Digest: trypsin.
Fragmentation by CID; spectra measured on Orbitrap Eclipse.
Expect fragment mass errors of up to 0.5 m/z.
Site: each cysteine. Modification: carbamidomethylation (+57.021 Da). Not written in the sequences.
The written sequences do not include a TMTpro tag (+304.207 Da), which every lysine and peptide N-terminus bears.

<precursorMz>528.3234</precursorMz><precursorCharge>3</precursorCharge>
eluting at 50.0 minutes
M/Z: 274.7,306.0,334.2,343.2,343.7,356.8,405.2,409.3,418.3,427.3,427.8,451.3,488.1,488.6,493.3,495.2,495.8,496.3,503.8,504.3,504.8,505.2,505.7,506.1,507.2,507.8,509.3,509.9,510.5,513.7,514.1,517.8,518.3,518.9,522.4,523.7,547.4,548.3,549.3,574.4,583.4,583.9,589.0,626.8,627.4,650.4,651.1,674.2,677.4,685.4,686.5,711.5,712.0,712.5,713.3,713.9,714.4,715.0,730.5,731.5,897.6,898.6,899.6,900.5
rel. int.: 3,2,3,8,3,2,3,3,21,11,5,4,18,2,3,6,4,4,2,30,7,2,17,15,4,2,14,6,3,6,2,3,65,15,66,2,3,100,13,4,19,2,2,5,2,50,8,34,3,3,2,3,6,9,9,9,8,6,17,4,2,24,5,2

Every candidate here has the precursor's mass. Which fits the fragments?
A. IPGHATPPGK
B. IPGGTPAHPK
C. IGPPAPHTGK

Option B, IPGGTPAHPK. b and y ions matched in the spectrum: 4 for A, 12 for B and 5 for C.

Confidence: 99%
Peak assignments: y1 (451.3), y2 (548.3), y3 (685.4), y3 2+ (343.2), y5 2+ (427.3), y7 2+ (506.1), y9 2+ (583.4), b1 (418.3), b5 (730.5), b7 (898.6), b8 2+ (518.3), b5-H2O (712.5), b8-H2O 2+ (509.3), parent-H2O 3+ (522.4), y2 13C (549.3), b5 13C (731.5), b7 13C (899.6)